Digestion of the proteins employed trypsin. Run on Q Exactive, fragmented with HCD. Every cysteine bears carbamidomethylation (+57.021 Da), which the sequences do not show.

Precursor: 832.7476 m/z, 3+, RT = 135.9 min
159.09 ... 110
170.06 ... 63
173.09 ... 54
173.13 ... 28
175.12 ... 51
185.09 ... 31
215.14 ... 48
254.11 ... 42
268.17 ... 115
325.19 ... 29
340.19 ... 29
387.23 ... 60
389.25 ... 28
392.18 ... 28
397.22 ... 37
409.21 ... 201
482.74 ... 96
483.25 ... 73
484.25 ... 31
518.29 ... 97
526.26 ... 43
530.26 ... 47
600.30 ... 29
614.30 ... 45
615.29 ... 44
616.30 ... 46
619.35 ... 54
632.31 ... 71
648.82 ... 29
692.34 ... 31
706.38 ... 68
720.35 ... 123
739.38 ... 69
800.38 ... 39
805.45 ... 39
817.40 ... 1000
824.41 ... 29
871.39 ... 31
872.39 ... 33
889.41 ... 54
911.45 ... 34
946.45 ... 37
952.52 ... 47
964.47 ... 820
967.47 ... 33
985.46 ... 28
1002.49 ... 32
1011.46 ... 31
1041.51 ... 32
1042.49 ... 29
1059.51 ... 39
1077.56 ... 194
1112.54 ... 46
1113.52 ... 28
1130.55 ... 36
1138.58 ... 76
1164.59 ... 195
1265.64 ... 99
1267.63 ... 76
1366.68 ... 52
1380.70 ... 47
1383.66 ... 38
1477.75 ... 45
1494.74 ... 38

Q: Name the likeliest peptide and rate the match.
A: ATITNMGAELGATTSIFPSDEITR - 99%

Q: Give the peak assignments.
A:
y1	175.12
y3	389.25
y4	518.29
y6	720.35
y7	817.40
y7²⁺	409.21
y8	964.47
y8²⁺	482.74
y9	1077.56
y10	1164.59
y11	1265.64
y12	1366.68
y14	1494.74
b2	173.09
b4	387.23
b6	632.31
b9	889.41
b10	1002.49
b11	1059.51
b12	1130.55
y5-NH3	616.30
y7-NH3	800.38
y8-H2O	946.45
b3-H2O	268.17
b6-H2O	614.30
b9-H2O	871.39
b9-NH3	872.39
b10-NH3	985.46
b11-H2O	1041.51
b11-NH3	1042.49
b12-H2O	1112.54
b12-NH3	1113.52
int PS	185.09
int TI	215.14